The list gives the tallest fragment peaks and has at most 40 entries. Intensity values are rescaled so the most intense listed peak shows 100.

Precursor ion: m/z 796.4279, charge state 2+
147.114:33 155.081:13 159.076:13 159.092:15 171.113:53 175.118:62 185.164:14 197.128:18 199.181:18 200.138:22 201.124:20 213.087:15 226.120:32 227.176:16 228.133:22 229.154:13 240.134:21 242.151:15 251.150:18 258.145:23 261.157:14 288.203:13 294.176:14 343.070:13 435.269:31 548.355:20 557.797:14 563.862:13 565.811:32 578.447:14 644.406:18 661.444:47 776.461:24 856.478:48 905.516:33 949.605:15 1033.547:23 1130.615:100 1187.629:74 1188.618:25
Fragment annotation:
ion	m/z
y1	175.12
y2	288.20
y3	435.27
y4	548.36
y5	661.44
y6	776.46
y7	905.52
y8	1033.55
y9	1130.62
y9^2	565.81
y10	1187.63
b2	171.11
b3	258.15
y5-NH3	644.41
b3-H2O	240.13
int. GP	155.08
int. LL-CO	199.18
int. PQ	226.12
int. LL	227.18
int. LF	261.16
Peptide call: IGSFGPQEDLLFLR
Estimated probability: 0.99
Modified residues: none
Molecular formula: C74H114N18O21
Error: +0.4 ppm
Intensity explained: 64%
Backbone bonds with an ion: 12 of 13
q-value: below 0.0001
Precursor neutral mass: 1590.841 Da
Residues the ladder does not order: I1-G2

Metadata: Derived from Homo sapiens. Experimental condition: material: cells; extract: streptavidin pull-down of biotinylated proteins. Digestion of the proteins employed trypsin. The instrument was Q Exactive HF. Fragment m/z values are singly charged equivalents where a charge could be assigned, and as recorded otherwise.